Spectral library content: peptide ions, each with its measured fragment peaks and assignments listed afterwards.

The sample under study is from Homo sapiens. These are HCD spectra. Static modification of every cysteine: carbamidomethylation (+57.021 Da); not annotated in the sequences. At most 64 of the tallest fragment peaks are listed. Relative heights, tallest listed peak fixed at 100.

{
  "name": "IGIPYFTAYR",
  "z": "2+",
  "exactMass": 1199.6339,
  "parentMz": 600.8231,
  "msms": [[101.071,3],[110.071,9],[112.087,3,"imm R-17"],[113.317,3],[118.775,2],[120.080,21,"imm F"],[121.674,3],[122.477,3],[125.380,3],[129.102,9],[136.075,19,"imm Y"],[143.117,6,"a2"],[156.917,3],[158.092,6,"y1-17"],[159.091,5],[160.168,2],[165.250,3],[166.763,5],[171.112,19,"b2"],[174.246,2],[175.118,25,"y1"],[186.785,3],[200.393,3],[200.449,3],[207.112,4],[211.144,4,"internal IP"],[233.128,59,"internal PY-28"],[233.165,3],[233.897,3],[261.122,22,"internal PY"],[278.195,3],[308.283,3],[321.154,8,"y2-17"],[338.178,3,"y2"],[358.332,3],[404.393,3],[408.191,9,"internal PYF"],[409.217,8,"y3"],[410.179,3],[453.988,2],[459.224,4,"y7(2+)"],[465.160,3],[489.371,3],[491.225,3],[493.236,4,"y4-17"],[509.241,5,"internal PYFT"],[510.265,17,"y4"],[532.070,2],[552.280,3],[562.269,3],[640.291,3],[657.333,68,"y5"],[816.379,3],[820.397,52,"y6"],[900.436,5],[904.778,3],[917.449,100,"y7"],[946.176,3],[1087.556,8,"y9"],[1097.690,2]]
}
Confidence in the match: near certain

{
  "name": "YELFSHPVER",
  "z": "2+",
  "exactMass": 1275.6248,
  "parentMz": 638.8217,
  "msms": [[110.010,3],[128.561,3],[128.648,4],[136.077,36,"imm Y"],[142.695,4],[175.120,6,"y1"],[204.717,4],[225.100,5,"internal SH"],[233.165,5],[245.156,5],[245.425,4],[265.119,58,"a2"],[293.114,100,"b2"],[305.319,5],[333.282,6],[406.200,31,"b3"],[436.228,8,"y7(2+)"],[492.767,13,"y8(2+)"],[500.285,94,"y4"],[548.281,7,"y9-18(2+)"],[557.281,10,"y9(2+)"],[707.838,6],[724.378,79,"y6"],[759.344,7,"b6-18"],[861.481,6],[871.443,59,"y7"],[984.519,40,"y8"]]
}
Confidence in the match: near certain

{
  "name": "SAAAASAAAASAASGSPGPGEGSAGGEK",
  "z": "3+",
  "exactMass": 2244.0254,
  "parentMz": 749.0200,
  "msms": [[127.086,5,"internal PG-28"],[129.102,9,"y1-18"],[131.082,15,"a2"],[136.076,12],[147.113,11,"y1"],[155.081,9,"internal PG"],[159.077,30,"b2"],[185.092,11,"internal SP"],[185.165,4],[212.102,14,"b3-18"],[230.114,46,"b3"],[267.108,9],[283.141,17,"b4-18"],[301.151,29,"b4"],[327.167,10],[354.178,20,"b5-18"],[370.172,11],[372.189,29,"b5"],[390.202,8,"y4"],[425.214,9],[441.210,24,"b6-18"],[443.225,17,"y5-18"],[444.706,25,"y10(2+)"],[457.252,12],[459.221,9,"b6"],[496.262,8],[512.246,20,"b7-18"],[514.259,4],[521.744,81,"y12(2+)"],[530.256,15,"b7"],[565.264,9,"y13(2+)"],[567.285,11],[583.288,19,"b8-18"],[601.295,16,"b8"],[605.290,18,"y7"],[614.808,8],[641.299,8],[654.322,21,"b9-18"],[672.332,13,"b9"],[683.872,8],[684.375,24],[689.338,8],[725.359,5,"b10-18"],[730.352,10],[739.347,5],[739.834,25],[743.363,12,"b10"],[788.413,8],[791.357,10,"y9"],[812.380,7],[814.384,8],[888.406,27,"y10"],[916.468,8],[945.430,23,"y11"],[1024.473,4,"y12-18"],[1042.479,100,"y12"],[1051.465,4],[1109.523,9],[1129.517,10,"y13"],[1186.537,19,"y14"],[1231.602,5],[1270.684,10],[1273.557,14,"y15"],[1344.605,12,"y16"]]
}
Confidence in the match: near certain

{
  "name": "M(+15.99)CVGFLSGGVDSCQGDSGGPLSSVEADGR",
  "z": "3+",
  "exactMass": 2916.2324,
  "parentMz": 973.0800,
  "msms": [[101.072,5,"imm Q"],[104.054,10,"imm M"],[110.072,5],[115.087,4],[120.081,31,"imm F"],[127.087,5,"internal GP-28"],[129.103,11],[130.087,4],[136.076,17],[147.113,7],[155.082,9,"internal GP"],[159.092,5],[173.129,4,"internal LS-28"],[175.119,12,"y1"],[177.103,5,"internal GF-28"],[183.150,25,"internal PL-28"],[201.124,9,"internal LS"],[202.083,6,"internal SGG"],[205.097,6,"internal GF"],[211.145,9,"internal PL"],[212.103,6,"internal GGP"],[232.141,40,"y2"],[233.165,5],[235.094,5],[260.198,4],[273.156,4],[283.145,8],[298.177,9,"internal PLS"],[347.168,10,"y3"],[416.178,5],[418.205,21,"y4"],[515.763,21,"y10(2+)"],[544.274,5,"y11(2+)"],[547.248,38,"y5"],[646.316,24,"y6"],[680.831,11],[733.349,67,"y7"],[757.456,10],[784.356,5],[802.370,5,"y8-18"],[820.381,100,"y8"],[851.429,7],[861.454,5],[886.451,4],[932.415,4],[933.468,14,"y9"],[940.456,6],[951.936,13],[964.494,8],[964.926,4],[965.426,7],[1030.519,48,"y10"],[1072.347,5],[1087.538,15,"y11"],[1144.561,21,"y12"],[1184.601,4],[1185.424,7],[1212.702,4],[1231.594,14,"y13"],[1272.541,6],[1346.623,5,"y14"],[1385.650,5],[1403.646,9,"y15"],[1421.713,5]]
}
Confidence in the match: very likely

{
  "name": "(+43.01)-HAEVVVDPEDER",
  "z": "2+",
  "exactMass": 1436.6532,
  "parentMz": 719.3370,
  "msms": [[181.072,22,"b1"],[191.166,7],[209.103,22],[224.177,7],[227.115,9],[252.109,20,"b2"],[252.173,7],[304.160,27,"y2"],[338.144,8],[341.156,9],[364.124,31],[381.151,27,"b3"],[437.212,12],[463.192,32],[480.218,23,"b4"],[536.282,8],[562.261,10],[579.292,12,"b5"],[582.301,7],[609.332,6],[628.287,11],[645.282,100,"y5"],[659.846,7],[663.772,21],[675.272,24],[676.393,7],[689.315,11],[690.322,28],[691.844,44],[693.289,8],[694.311,6],[697.829,46],[702.363,6],[710.336,7],[710.815,10,"p-17(2+)"],[712.996,9],[713.328,11],[724.355,8],[728.322,11],[737.316,6],[750.379,11],[760.310,21,"y6"],[768.398,7],[777.849,8],[786.857,6],[812.327,7],[843.906,6],[859.375,30,"y7"],[899.420,7],[958.445,48,"y8"],[999.966,7],[1007.444,13],[1010.457,6],[1015.955,6],[1028.473,8],[1057.510,29,"y9"],[1141.477,8],[1186.555,29,"y10"],[1240.518,16],[1241.544,6],[1257.592,29,"y11"],[1275.565,13],[1287.610,7],[1288.559,12]]
}
Confidence in the match: near certain